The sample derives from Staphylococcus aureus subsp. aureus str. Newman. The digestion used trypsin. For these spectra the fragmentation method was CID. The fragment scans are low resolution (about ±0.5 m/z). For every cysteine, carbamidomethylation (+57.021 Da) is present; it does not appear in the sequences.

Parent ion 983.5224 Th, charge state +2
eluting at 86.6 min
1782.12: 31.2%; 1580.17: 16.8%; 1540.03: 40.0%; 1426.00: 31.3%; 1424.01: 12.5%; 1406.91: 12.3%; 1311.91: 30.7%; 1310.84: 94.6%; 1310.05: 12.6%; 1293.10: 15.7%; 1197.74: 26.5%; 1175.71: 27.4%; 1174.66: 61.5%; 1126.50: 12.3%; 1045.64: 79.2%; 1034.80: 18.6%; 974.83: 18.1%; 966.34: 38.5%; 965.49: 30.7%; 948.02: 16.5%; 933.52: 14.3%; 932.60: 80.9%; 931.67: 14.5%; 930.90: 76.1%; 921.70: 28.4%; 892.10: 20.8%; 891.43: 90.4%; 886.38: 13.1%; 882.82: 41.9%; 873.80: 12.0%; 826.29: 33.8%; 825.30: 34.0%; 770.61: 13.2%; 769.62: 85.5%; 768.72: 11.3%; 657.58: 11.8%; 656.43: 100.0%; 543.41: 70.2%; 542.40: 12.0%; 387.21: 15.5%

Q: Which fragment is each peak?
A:
- y_6 or b_6, 656.43
- y_11 or b_11, 1310.84
- y_15(2+) or b_16(2+), 891.43
- y_7, 769.62
- y_8, 932.60
- y_9, 1045.64
- y_5, 543.41
- y_10, 1174.66
- y_13, 1540.03
- y_12, 1426.00
- y_15, 1782.12
- b_8, 921.70
- y_10 iso1, 1175.71
- b_10, 1197.74
- b_9, 1034.80
- precursor-18(2+), 974.83
- b_14, 1580.17
- y_16(2+), 948.02
- y_3, 387.21
- y_8 iso1, 933.52
- y_7 iso1, 770.61
- b_12, 1424.01
- b_12-17, 1406.91

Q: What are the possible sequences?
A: ALNQNDK[Label:13C(6)15N(2)]ELYILGVSDR[Label:13C(6)15N(4)]
Reliability: 99%

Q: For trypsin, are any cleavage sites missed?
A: No.

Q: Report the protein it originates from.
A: Anti-sigma-B factor antagonist (rsbV, P66837), residues 69 to 85.

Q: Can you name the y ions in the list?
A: y3, y5, y7, y8, y9, y10, y12, y13, y15 and y16.